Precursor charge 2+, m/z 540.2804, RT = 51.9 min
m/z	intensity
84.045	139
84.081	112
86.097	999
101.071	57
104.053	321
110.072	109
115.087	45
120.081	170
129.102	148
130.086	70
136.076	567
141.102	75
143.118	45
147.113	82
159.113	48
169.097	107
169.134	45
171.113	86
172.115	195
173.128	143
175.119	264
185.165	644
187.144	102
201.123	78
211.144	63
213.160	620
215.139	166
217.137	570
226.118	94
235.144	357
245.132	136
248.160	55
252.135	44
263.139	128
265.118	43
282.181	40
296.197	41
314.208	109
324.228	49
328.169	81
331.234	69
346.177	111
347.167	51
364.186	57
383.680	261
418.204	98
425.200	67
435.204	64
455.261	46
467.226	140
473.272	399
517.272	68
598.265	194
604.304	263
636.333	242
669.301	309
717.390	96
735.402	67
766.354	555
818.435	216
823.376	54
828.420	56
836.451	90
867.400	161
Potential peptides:
* VLTPAMYER	almost certain, 99%
Mods: none
Calculated monoisotopic mass: 1078.5481 Da
Precursor mass error: -1.7 ppm
Intensity explained: 53%
Bond coverage: 6 of 8
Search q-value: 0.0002
Source protein: creatine kinase (CKB, A0A8C4EF99)
Precursor neutral mass: 1078.546 Da
Annotation:
84.045	139	imm E-H2O
84.081	112	?
86.097	999	imm L/I
101.071	57	?
104.053	321	imm M
110.072	109	?
115.087	45	?
120.081	170	?
129.102	148	?
130.086	70	?
136.076	567	imm Y
141.102	75	internal PA-CO
143.118	45	?
147.113	82	?
159.113	48	?
169.097	107	internal PA
169.134	45	?
171.113	86	?
172.115	195	?
173.128	143	?
175.119	264	y1
185.165	644	a2
187.144	102	internal LT-CO
201.123	78	?
211.144	63	?
213.160	620	b2
215.139	166	internal LT
217.137	570	?
226.118	94	?
235.144	357	?
245.132	136	?
248.160	55	?
252.135	44	?
263.139	128	?
265.118	43	?
282.181	40	?
296.197	41	b3-H2O
314.208	109	b3
324.228	49	?
328.169	81	?
331.234	69	?
346.177	111	?
347.167	51	?
364.186	57	?
383.680	261	y6²⁺
418.204	98	?
425.200	67	y7-H2O²⁺
435.204	64	?
455.261	46	?
467.226	140	y3
473.272	399	?
517.272	68	?
598.265	194	y4
604.304	263	?
636.333	242	?
669.301	309	y5
717.390	96	?
735.402	67	?
766.354	555	y6
818.435	216	?
823.376	54	?
828.420	56	?
836.451	90	?
867.400	161	y7

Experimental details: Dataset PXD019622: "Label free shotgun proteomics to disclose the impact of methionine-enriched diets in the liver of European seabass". Organism: Dicentrarchus labrax. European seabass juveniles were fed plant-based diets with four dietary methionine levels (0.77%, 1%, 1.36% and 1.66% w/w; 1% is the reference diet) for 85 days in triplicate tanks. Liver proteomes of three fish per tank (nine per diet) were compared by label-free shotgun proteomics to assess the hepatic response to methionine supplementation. Sample conditions: material: liver; time: 85 days of feeding. Digestion of the proteins employed trypsin. These spectra were measured on Q Exactive.